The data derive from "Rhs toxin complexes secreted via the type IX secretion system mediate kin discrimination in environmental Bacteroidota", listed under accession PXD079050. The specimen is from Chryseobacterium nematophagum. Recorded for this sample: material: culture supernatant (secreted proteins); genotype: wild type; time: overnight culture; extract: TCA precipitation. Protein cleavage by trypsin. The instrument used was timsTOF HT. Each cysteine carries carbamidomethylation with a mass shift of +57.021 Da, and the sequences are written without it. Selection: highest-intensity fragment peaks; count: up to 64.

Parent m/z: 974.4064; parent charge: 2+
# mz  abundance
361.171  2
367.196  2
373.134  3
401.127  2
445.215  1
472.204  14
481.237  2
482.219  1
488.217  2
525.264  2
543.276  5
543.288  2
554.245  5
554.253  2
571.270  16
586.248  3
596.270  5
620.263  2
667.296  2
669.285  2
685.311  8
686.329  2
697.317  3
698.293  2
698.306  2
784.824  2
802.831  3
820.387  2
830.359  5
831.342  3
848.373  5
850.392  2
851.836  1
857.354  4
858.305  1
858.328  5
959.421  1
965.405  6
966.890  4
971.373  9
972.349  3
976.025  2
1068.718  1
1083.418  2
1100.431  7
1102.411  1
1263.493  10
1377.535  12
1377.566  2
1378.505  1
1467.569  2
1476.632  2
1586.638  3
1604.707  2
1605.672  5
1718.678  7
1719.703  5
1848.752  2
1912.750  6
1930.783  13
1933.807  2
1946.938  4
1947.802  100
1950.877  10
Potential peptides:
#1 VEDQVNYQ(+0.98)NCTDNGYK - high, 90%
#2 VEDQVNYQN(+0.98)CTDNGYK - very low, 5%
Localization is not certain.
Mods: deamidation on Q8 | Chemical formula: C80H118N22O33S | Intensity explained: 72% | Neutral mass: 1946.798 Da | Residues the ladder does not order: G14-K16
Fragment assignments, assuming the first: 367.196 y3, 373.134 int. EDQ, 472.204 b4, 481.237 y4, 543.276 a5, 554.245 b5-NH3, 571.270 b5, 596.270 y5, 667.296 b6-H2O, 685.311 b6, 697.317 y6, 802.831 y13 2+, 820.387 a7, 830.359 b7-H2O, 831.342 b7-NH3, 848.373 b7, 851.836 y14-NH3 2+, 857.354 y7, 959.421 b8-H2O, 965.405 precursor-H2O 2+, 971.373 y8, 1083.418 y9-NH3, 1100.431 y9, 1263.493 y10, 1377.535 y11, 1467.569 b12, 1476.632 y12, 1586.638 y13-H2O, 1719.703 y14, 1848.752 y15, 1947.802 precursor